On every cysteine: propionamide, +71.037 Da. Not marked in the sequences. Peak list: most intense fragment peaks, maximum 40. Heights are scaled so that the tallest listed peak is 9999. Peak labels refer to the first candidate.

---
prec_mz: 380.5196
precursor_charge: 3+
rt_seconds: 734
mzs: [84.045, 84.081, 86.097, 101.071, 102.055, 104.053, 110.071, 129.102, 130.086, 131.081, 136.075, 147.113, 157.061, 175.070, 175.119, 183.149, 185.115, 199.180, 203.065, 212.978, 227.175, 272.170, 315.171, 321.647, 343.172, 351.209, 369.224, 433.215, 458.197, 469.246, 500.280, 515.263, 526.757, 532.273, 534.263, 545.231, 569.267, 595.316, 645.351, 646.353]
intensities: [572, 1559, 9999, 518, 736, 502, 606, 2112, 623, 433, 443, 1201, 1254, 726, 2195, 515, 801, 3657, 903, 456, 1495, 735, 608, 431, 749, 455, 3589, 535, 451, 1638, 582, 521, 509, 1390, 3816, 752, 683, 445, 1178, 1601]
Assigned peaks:
369.224 y3
175.119 y1
469.246 y8^2
203.065 b2
185.115 y3^2
545.231 b5
343.172 internal-DAR
102.055 imm E
272.170 y2
175.070 a2
84.045 imm E-H2O
526.757 y9^2
458.197 internal-DARD
595.316 y5
321.647 b6^2
Top hit: SDARDPEPPR, confident, 99%
Calculated monoisotopic mass: 1138.5367 Da; Matched intensity: 29%; Cleavages seen: 7 of 9; Source protein: TMX4 protein (TMX4, A6H732); Location: 294-303; Neutral mass: 1138.537 Da; Stretches of unproven order: A3-D5

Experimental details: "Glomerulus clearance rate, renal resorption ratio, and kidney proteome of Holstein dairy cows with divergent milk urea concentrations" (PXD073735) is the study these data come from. The biological material was derived from Bos taurus. Conditions of this sample: strain: German Holstein; material: kidney cortex and medulla; medium: total mixed ration, 15% crude protein. Digest: trypsin. MS instrument: Q Exactive HF.